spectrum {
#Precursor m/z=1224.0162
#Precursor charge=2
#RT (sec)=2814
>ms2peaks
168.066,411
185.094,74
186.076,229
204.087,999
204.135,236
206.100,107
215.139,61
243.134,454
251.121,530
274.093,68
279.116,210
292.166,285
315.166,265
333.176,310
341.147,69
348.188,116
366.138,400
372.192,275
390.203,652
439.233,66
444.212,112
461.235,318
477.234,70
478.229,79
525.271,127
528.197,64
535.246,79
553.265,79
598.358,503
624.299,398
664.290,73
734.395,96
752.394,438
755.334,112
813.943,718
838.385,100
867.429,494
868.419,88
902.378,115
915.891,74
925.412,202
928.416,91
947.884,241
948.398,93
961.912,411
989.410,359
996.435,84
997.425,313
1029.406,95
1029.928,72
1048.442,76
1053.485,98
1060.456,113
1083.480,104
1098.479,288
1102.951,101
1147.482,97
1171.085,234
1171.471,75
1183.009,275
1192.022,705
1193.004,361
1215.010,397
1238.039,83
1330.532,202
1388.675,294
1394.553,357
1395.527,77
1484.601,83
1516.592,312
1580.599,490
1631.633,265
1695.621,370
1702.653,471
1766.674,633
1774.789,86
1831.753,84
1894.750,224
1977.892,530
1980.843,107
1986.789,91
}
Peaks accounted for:
204.14 → y2+
333.18 → y3+
461.24 → y4+
624.30 → y5+
755.33 → y6+
902.38 → y7+
989.41 → y8+
1060.46 → y9+
1147.48 → y10+
1394.55 → y12+
1580.60 → y14+
1695.62 → y15+
1766.67 → y16+
1894.75 → y17+
947.88 → y17++
1029.41 → y18++
1102.95 → y19++
243.13 → b2+
390.20 → b3+
553.27 → b4+
752.39 → b6+
867.43 → b7+
1053.49 → b9+
1986.79 → b17+
315.17 → y3-H2O+
444.21 → y4-NH3+
925.41 → y8-CH4SO+
1083.48 → y10-CH4SO+
1330.53 → y12-CH4SO+
1631.63 → y15-CH4SO+
915.89 → y17-CH4SO++
372.19 → b3-H2O+
535.25 → b4-H2O+
734.40 → b6-H2O+
215.14 → a2+
525.27 → a4+
1192.02 → parent-CH4SO++
1215.01 → parent-H2O++
292.17 → internal YK
439.23 → internal FYK
478.23 → internal YKAD
Matches:
1) ELFYKADGESC[Carbamidomethyl]SASM[Oxidation]MYQEGK	70%
2) ELFYKADGESC[Carbamidomethyl]SASMM[Oxidation]YQEGK	25%
These differ only in where the modification sits.
Species: Homo sapiens

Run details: The sample derives from Homo sapiens. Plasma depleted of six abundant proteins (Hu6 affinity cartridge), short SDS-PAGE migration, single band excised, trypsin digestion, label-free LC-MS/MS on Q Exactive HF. Experimental condition: material: depleted plasma; time: baseline; treatment: none (pre-treatment); clinical group: axial spondyloarthritis, non-responder. Cleavage enzyme: trypsin. Mass spectrometer used: Q Exactive HF.